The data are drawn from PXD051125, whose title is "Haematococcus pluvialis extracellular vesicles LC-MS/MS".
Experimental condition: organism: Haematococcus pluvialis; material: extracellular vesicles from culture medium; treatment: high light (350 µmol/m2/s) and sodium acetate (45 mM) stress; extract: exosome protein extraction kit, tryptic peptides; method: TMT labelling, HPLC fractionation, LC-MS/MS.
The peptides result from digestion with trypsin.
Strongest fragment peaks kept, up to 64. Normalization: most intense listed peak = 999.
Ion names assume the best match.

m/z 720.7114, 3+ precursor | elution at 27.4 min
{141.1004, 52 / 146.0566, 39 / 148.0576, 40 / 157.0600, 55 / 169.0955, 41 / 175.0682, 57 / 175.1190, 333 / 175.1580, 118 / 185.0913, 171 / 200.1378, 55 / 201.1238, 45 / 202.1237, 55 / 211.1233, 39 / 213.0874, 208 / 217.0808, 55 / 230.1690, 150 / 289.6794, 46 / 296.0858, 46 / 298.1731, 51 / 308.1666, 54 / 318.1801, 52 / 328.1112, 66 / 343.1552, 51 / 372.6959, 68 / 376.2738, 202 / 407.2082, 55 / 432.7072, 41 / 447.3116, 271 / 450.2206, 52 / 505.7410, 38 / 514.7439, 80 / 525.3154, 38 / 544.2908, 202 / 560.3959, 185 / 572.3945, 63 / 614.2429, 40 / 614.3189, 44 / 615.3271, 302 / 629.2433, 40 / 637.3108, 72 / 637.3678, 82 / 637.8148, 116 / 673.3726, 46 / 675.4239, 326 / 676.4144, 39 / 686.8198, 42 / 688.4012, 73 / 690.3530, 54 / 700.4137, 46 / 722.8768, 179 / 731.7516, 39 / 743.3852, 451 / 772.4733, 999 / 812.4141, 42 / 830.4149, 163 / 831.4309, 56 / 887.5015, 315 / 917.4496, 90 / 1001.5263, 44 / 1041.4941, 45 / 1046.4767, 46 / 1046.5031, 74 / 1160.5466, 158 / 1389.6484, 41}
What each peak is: 376.2738: y1 +K[TMT6plex] | 447.3116: y2 +A | 560.3959: y3 +I | 675.4239: y4 +D | 772.4733: y5 +P | 887.5015: y6 +D | 544.2908: b3 +[TMT6plex]-ANE | 615.3271: b4 +A | 743.3852: b5 +Q | 830.4149: b6 +S | 917.4496: b7 +S | 812.4141: b6-H2O | 185.0913: DP-CO internal | 213.0874: DP internal | 217.0808: SE internal | 328.1112: DPD internal | 230.1690: whole tag
Top hit: [TMT6plex]-ANEAQSSENIDPDIAK[TMT6plex]
Match confidence: confident, 99%
Mods: a TMT 6/10/11-plex tag on the N-terminus and a TMT 6/10/11-plex tag on K16
Precursor error: +0.5 ppm
Matched intensity: 58%
Bond coverage: 11 of 15
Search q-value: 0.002